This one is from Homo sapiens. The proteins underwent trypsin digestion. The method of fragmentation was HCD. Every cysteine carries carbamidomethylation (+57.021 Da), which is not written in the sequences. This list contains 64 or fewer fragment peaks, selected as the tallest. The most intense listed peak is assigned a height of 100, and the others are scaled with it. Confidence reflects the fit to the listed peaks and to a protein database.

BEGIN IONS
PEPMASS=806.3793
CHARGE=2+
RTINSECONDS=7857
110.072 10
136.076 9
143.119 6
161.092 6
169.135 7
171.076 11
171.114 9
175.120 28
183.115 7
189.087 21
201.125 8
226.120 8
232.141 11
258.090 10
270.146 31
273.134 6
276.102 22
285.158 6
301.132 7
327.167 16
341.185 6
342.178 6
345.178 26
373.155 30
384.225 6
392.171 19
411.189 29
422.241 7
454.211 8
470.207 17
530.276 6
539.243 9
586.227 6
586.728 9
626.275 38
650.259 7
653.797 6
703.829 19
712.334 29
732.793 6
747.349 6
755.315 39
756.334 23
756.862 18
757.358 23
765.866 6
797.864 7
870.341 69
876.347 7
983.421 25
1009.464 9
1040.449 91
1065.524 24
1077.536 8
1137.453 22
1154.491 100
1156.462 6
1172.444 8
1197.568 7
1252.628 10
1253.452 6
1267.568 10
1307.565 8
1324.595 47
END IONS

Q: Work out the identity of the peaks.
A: 175.120 y1 +R; 232.141 y2 +G; 392.171 y3 +C; 539.243 y4 +F; 626.275 y5 +S; 755.315 y6 +E; 870.341 y7 +D; 983.421 y8 +L; 1040.449 y9 +G; 1154.491 y10 +N; 1267.568 y11 +L; 1324.595 y12 +G; 712.334 y13^2 +V; 189.087 b2 +ST; 345.178 b4 +VG; 1137.453 y10-NH3; 1307.565 y12-NH3; 653.797 y12-H2O^2; 703.829 y13-NH3^2; 171.076 b2-H2O; 270.146 b3-H2O; 327.167 b4-H2O; 161.092 a2; 797.864 precursor-NH3^2; 143.119 internal-GL-CO; 171.114 internal-GL; 183.115 internal-TV-H2O; 201.125 internal-TV; 285.158 internal-GLN; 342.178 internal-GLNG; 384.225 internal-VGLN

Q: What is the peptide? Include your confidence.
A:
1) STVGLNGLDESFCGR, 99%

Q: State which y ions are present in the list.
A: y1, y2, y3, y4, y5, y6, y7, y8, y9, y10, y11, y12 and y13.

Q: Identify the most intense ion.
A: m/z 1154.491 is due to y10, that is, the last 10 residues (NGLDESFCGR), charge 1+.

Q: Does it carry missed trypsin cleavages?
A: The peptide contains none.

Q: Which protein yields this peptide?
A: ZZ-type zinc finger-containing protein 3 (ZZZ3, Q8IYH5), residues 12 to 26.